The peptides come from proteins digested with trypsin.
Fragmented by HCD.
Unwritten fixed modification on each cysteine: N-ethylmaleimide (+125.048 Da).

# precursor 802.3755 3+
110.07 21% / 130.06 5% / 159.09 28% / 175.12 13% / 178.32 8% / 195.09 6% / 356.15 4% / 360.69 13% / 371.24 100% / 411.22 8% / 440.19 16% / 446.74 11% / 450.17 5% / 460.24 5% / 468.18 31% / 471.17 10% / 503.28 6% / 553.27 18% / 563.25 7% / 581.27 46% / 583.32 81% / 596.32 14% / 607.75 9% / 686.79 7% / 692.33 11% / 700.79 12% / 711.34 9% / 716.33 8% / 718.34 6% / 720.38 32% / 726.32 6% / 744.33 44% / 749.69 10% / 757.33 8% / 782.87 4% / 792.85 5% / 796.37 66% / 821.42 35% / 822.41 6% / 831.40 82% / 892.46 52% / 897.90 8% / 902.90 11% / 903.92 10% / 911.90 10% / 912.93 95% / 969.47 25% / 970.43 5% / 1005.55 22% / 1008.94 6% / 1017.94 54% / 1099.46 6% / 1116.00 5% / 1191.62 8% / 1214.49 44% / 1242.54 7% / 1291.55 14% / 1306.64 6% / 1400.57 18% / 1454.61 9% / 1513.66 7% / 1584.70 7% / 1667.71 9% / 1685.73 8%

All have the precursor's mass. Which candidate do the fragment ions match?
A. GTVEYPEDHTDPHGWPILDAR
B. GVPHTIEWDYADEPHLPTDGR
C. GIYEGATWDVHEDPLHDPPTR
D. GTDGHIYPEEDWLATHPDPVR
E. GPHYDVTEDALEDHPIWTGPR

D
Matched ions (b and y): 2 for A, 6 for B, 3 for C, 36 for D and 2 for E.

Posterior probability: 0.99
What each peak is:
y(3) 371.24
y(15)(2+) 912.93
y(14)(2+) 831.40
y(5) 583.32
p-18(3+) 796.37
b(18)(2+) 1017.94
y(8) 892.46
b(6) 581.27
b(11) 1214.49
b(7) 744.33
y(7) 821.42
y(6) 720.38
b(5) 468.18
imm. W 159.09
y(16)(2+) 969.47
y(9) 1005.55
imm. H 110.07
b(12) 1400.57
a(6) 553.27
a(5) 440.19
y(10)(2+) 596.32
y(6)(2+) 360.69
y(1) 175.12
b(12)(2+) 700.79
b(16)-18(2+) 902.90
y(8)(2+) 446.74
b(16)(2+) 911.90
internal PEED 471.17
y(15)-18(2+) 903.92
y(19)(3+) 749.69
b(15)-18 1667.71
b(11)(2+) 607.75
y(18)(3+) 711.34
b(15) 1685.73
y(7)(2+) 411.22
y(10) 1191.62
a(7) 716.33
b(13)(2+) 757.33
b(14) 1584.70
b(13) 1513.66
b(6)-18 563.25
y(9)(2+) 503.28
b(18)-18(2+) 1008.94
b(7)-18 726.32
y(11) 1306.64
internal GH 195.09
y(12)(2+) 718.34
b(10) 1099.46
b(5)-18 450.17
b(20)(2+) 1116.00
b(9) 970.43
b(14)(2+) 792.85
y(13)(2+) 782.87
internal PEE 356.15